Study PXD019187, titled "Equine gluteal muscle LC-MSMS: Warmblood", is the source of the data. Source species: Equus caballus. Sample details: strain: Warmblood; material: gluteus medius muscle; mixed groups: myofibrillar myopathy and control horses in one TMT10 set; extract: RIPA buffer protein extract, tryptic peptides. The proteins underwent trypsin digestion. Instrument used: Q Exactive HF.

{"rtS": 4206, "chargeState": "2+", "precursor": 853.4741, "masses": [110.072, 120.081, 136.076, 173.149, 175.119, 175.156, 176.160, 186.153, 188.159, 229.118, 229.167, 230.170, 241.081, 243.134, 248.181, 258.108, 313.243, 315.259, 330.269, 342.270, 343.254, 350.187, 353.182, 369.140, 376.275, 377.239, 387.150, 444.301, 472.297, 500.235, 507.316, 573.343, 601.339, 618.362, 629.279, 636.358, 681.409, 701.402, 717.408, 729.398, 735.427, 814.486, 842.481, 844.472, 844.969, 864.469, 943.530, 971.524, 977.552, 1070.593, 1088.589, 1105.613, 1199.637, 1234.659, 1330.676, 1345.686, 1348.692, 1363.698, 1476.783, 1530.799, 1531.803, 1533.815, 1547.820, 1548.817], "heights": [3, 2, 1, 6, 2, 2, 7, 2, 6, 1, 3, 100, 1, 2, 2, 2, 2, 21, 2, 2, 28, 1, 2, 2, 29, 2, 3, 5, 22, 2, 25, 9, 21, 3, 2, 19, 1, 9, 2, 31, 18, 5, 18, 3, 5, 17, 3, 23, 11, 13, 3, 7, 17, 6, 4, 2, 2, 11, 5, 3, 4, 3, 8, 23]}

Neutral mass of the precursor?
In daltons, 1704.934, from (m/z − 1.00728) × 2.

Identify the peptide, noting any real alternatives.
(tmt)-IEEQIEVEMK(tmt) (confidence 99%)

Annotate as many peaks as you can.
y_1 at 376.275 | y_2 at 507.316 | y_3 at 636.358 | y_4 at 735.427 | y_5 at 864.469 | y_6 at 977.552 | y_7 at 1105.613 | y_8 at 1234.659 | y_9 at 1363.698 | b_1 at 343.254 | b_2 at 472.297 | b_3 at 601.339 | b_4 at 729.398 | b_5 at 842.481 | b_6 at 971.524 | b_7 at 1070.593 | b_8 at 1199.637 | b_9 at 1330.676 | y_4-H2O at 717.408 | y_7-NH3 at 1088.589 | y_9-H2O at 1345.686 | a_1 at 315.259 | a_2 at 444.301 | a_3 at 573.343 | a_4 at 701.402 | a_5 at 814.486 | a_6 at 943.530 | precursor-H2O++ at 844.472 | precursor-NH3++ at 844.969 | internal-EV at 229.118 | internal-IE at 243.134 | internal-EQ at 258.108 | internal-EEQ-H2O at 369.140 | internal-EEQ at 387.150 | internal-EEQI at 500.235 | intact tag at 230.170

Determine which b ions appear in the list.
b1, b2, b3, b4, b5, b6, b7, b8 and b9.